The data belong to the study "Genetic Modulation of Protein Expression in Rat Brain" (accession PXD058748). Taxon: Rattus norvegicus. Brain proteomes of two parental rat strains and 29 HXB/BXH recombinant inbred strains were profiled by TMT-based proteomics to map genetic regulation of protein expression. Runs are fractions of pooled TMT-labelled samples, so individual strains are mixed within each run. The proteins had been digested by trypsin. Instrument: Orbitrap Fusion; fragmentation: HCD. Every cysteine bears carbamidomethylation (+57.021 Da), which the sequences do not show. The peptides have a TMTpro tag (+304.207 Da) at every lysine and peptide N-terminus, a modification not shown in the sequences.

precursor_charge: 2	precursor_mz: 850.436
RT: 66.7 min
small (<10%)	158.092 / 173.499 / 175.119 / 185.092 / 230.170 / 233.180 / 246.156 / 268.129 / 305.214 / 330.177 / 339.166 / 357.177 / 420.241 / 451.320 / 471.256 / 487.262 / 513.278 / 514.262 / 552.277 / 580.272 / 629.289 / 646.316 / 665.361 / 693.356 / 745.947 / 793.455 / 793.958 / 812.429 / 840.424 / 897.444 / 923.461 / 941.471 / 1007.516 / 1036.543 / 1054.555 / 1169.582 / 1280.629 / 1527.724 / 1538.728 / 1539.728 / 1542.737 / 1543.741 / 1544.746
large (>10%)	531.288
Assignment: DCIFTIDPSTAR - near certain
Mods: only the fixed ones
Theoretical neutral mass: 1698.8572 Da
Matched intensity: 82%
Backbone bonds with an ion: 9 of 11
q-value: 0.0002
Protein match: DIS3-like exonuclease 2 (Dis3l2, A0A0G2K6W6)
Position in protein: 389-400
Species: Rattus norvegicus
Precursor neutral mass: 1698.857 Da
Stretches of unproven order: P8-T10
Peak labels:
158.092 y1-NH3
175.119 y1
185.092 internal-PS
246.156 y2
305.214 cleaved tag
330.177 y3-NH3
357.177 internal-PSTA
420.241 b1
513.278 y5-H2O
514.262 y5-NH3
531.288 y5
552.277 a2
580.272 b2
629.289 y6-NH3
646.316 y6
665.361 a3
693.356 b3
812.429 a4
840.424 b4
923.461 b5-H2O
941.471 b5
1007.516 y9
1036.543 b6-H2O
1054.555 b6
1169.582 b7
1280.629 y11